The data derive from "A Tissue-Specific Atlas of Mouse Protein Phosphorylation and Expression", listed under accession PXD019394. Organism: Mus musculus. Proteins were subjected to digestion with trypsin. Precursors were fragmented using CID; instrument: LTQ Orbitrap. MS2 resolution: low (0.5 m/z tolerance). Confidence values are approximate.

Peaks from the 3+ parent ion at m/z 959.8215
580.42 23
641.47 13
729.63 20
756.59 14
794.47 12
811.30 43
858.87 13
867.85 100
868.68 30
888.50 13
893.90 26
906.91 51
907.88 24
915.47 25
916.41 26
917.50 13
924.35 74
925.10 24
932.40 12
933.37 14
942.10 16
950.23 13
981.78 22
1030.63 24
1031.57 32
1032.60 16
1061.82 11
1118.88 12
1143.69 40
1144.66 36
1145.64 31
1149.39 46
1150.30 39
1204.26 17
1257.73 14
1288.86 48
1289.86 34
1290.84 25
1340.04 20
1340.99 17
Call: TPPQRPPPQGC[Carbamidomethyl]LQYILDC[Carbamidomethyl]N[Deamidated]GIAVGPK
Probability correct: 70%
Competing matches: TPPQRPPPQGC[Carbamidomethyl]LQ[Deamidated]YILDC[Carbamidomethyl]NGIAVGPK (10%); TPPQRPPPQ[Deamidated]GC[Carbamidomethyl]LQYILDC[Carbamidomethyl]NGIAVGPK (5%)
From protein: Isoform IIb of Synapsin-2 (Syn2, Q64332-2); Organism: Mus musculus
Fragment matches (best match): {"b(5)": 580.42, "y(7)": 641.47, "b(13)^2": 729.63, "y(8)": 756.59, "b(14)^2": 811.30, "b(15)^2": 867.85, "y(9)": 916.41, "y(9) iso1": 917.50, "b(16)^2": 924.35, "b(17)^2": 981.78, "y(10)": 1031.57, "y(10) iso1": 1032.60, "b(18)^2": 1061.82, "y(21)^2": 1149.39, "b(21)^2": 1204.26, "y(12)": 1257.73}